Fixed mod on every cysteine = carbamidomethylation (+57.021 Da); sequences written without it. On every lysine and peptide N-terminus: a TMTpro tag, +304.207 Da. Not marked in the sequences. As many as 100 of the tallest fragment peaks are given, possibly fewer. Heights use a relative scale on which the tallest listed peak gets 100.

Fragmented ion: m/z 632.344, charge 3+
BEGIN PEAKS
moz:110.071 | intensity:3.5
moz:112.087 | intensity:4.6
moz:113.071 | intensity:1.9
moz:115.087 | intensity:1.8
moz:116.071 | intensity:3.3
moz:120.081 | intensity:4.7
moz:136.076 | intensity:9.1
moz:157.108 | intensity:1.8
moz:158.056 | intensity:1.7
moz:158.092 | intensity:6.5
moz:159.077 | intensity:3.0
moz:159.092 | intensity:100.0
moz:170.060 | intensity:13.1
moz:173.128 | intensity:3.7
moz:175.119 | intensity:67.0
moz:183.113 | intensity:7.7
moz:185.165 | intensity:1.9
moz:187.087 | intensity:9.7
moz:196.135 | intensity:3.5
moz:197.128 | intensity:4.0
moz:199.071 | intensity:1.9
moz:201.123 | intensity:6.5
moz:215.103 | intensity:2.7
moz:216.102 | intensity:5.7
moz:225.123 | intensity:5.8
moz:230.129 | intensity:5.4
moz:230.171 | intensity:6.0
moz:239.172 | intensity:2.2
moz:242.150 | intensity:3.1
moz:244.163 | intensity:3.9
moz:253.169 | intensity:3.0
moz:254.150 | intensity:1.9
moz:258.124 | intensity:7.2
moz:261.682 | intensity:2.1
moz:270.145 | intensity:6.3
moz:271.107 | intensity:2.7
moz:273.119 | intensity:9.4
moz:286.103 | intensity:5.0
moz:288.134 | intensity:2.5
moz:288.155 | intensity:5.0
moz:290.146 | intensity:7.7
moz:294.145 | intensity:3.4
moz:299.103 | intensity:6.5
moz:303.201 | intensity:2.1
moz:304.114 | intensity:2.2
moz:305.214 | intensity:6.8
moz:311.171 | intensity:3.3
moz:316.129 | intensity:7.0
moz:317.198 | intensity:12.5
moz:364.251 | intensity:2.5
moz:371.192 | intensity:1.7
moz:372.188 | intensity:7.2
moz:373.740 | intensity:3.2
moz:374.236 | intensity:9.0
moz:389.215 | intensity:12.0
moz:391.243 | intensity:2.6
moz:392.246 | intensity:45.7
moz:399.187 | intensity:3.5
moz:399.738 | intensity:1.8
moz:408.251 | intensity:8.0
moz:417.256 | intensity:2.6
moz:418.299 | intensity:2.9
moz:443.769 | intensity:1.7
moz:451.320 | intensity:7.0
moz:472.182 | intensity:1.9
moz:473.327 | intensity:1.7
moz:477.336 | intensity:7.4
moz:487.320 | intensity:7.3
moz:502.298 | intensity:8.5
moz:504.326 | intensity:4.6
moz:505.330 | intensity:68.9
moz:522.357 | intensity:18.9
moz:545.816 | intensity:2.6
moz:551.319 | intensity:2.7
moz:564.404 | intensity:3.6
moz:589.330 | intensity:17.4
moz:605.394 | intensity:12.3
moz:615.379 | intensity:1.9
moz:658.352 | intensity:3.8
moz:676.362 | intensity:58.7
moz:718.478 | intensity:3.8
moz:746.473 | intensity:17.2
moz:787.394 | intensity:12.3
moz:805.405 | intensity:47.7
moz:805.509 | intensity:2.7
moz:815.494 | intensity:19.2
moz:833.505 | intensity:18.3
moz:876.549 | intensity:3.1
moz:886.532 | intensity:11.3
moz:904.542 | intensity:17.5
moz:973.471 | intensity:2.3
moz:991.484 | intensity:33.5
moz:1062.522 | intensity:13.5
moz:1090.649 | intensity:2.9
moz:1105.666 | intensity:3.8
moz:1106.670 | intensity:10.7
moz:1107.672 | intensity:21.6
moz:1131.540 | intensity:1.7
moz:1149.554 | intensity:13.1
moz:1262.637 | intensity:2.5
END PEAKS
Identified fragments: 112.09 -> immonium R-17; 157.11 -> y1-18; 158.09 -> y1-17; 159.08 -> internal SA; 159.09 -> immonium W; 173.13 -> internal LS-28; 175.12 -> y1; 183.11 -> internal LS-18; 201.12 -> internal LS; 215.10 -> internal VD; 230.13 -> internal AW-28; 242.15 -> internal LQ; 258.12 -> internal AW; 270.15 -> internal SSI-18; 273.12 -> y2-17; 286.10 -> internal ESS-18; 288.13 -> internal WE-28; 288.16 -> internal SSI; 290.15 -> y2; 304.11 -> internal ESS; 305.21 -> whole tag; 316.13 -> internal WE; 364.25 -> a1; 372.19 -> y3-17; 389.22 -> y3; 392.25 -> b1; 477.34 -> a2; 487.32 -> b2-18; 502.30 -> y4; 505.33 -> b2; 589.33 -> y5; 605.39 -> a3; 615.38 -> b3-18; 658.35 -> y6-18; 676.36 -> y6; 718.48 -> a4; 746.47 -> b4; 787.39 -> y7-18; 805.41 -> y7; 805.51 -> a5; 815.49 -> b5-18; 833.51 -> b5; 876.55 -> a6; 886.53 -> b6-18; 904.54 -> b6; 973.47 -> y8-18; 991.48 -> y8; 1062.52 -> y9; 1131.54 -> y10-18; 1149.55 -> y10; 1262.64 -> y11
Possible peptides: {"SLQLSAWESSIVDR": "99%"}
Modified residues: only the fixed ones | Formula: C77[13C]7H136N20[15N]2O27 | Theoretical neutral mass: 1894.0121 Da | Intensity explained: 76% | Bonds covered: 13 of 13 | Protein: MAP7 domain-containing protein 1 (MAP7D1, Q3KQU3) | Organism: Homo sapiens | Neutral mass: 1894.010 Da

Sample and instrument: The sample comes from Homo sapiens. Digestion of the proteins employed trypsin. Instrument: Orbitrap Exploris 480, HCD.